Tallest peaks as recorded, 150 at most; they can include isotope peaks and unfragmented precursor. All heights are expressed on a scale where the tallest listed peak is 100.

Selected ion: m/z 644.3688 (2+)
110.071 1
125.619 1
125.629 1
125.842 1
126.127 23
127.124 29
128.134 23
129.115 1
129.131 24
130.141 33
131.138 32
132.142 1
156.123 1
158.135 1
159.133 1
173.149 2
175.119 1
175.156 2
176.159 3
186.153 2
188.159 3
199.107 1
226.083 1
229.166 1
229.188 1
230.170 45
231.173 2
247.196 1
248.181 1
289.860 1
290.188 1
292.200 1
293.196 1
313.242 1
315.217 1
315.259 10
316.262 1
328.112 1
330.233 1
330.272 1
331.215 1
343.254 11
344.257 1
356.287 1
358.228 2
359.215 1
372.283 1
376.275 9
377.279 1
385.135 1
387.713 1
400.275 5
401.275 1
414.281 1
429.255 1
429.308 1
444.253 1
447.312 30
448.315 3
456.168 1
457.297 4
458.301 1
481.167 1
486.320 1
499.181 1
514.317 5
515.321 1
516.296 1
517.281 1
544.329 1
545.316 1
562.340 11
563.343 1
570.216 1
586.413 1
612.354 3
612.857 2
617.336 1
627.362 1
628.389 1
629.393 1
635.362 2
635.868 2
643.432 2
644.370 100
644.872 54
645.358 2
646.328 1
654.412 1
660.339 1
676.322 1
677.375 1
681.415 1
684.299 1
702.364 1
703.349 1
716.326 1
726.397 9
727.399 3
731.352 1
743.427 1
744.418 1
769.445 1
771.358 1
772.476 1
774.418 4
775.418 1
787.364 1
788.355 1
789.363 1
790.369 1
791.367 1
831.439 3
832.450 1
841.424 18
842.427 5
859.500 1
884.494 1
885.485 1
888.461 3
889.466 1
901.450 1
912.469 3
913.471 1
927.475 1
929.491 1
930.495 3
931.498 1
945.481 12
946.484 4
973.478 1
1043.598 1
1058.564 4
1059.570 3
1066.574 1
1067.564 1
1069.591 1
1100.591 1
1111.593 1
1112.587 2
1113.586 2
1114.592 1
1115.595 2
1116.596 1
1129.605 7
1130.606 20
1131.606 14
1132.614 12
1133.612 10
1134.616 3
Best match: [+229.1629]-LGGGPDDAK[+229.1629] (0.99)
Modified residues: a TMT 6/10/11-plex tag on the N-terminus and a TMT 6/10/11-plex tag on K9
Formula: C50[13C]8H96N12[15N]2O18
Explained intensity: 79%
Bonds covered: 7 of 8
Measured neutral mass: 1286.723 Da
Stretches of unproven order: P5-D6
Fragment ions:
reporter ion 126.127
reporter ion 127.124
reporter ion 128.134
reporter ion 129.131
reporter ion 130.141
reporter ion 131.138
reporter ion isotope 132.142
cleaved tag 230.170
cleaved tag isotope 231.173
a1 315.259
a1 isotope 316.262
internal PDD 328.112
b1 343.254
b1 isotope 344.257
a2 372.283
y1 376.275
y1 isotope 377.279
internal GPDD 385.135
y5(2+) 387.713
b2 400.275
b2 isotope 401.275
y2 447.312
y2 isotope 448.315
b3 457.297
b3 isotope 458.301
a4 486.320
b4 514.317
b4 isotope 515.321
y3-H2O 544.329
y3-NH3 545.316
y3 562.340
y3 isotope 563.343
p-H2O(2+) 635.362
p-H2O(2+) isotope 635.868
p(2+) 644.370
p(2+) isotope 644.872
y4-NH3 660.339
b6 726.397
b6 isotope 727.399
y5 774.418
y5 isotope 775.418
y6 831.439
b7 841.424
b7 isotope 842.427
y7 888.461
y7 isotope 889.466
b8 912.469
b8 isotope 913.471
y8-H2O 927.475
y8 945.481
y8 isotope 946.484

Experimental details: Species listed for the study: Homo sapiens and Mus musculus. The sample: method: TMT isobaric labelling, high pH reversed-phase fractionation, nanoLC-MS/MS DDA; fraction: fraction 10. The protease here was trypsin. These are HCD spectra.